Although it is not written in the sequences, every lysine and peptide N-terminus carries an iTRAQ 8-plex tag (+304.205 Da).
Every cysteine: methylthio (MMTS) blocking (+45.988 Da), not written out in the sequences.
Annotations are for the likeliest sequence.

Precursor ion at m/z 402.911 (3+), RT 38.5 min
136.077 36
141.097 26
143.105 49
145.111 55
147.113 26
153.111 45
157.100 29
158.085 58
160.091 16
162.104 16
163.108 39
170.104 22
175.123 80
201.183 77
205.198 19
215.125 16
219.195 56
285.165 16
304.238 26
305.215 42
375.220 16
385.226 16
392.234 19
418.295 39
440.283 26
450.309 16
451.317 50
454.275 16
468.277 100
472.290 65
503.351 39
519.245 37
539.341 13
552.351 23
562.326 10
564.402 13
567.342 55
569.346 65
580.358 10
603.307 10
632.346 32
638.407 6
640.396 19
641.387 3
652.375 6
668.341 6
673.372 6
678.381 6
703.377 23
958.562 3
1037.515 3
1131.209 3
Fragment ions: 136.077 (immonium Y), 305.215 (cleaved tag), 440.283 (a1), 454.275 (y4-H2O), 468.277 (b1), 472.290 (y4), 539.341 (a2), 567.342 (b2), 569.346 (y5)
Putative peptide: YVAPPSLR (probable)
Mods: only the fixed ones
Bonds covered: 4 of 7
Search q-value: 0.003
Organism: Homo sapiens
Residues the ladder does not order: P5-R8

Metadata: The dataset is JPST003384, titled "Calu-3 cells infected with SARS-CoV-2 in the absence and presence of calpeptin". The sample was prepared from Homo sapiens. Proteins were digested with trypsin. Spectrometer: TripleTOF 5600.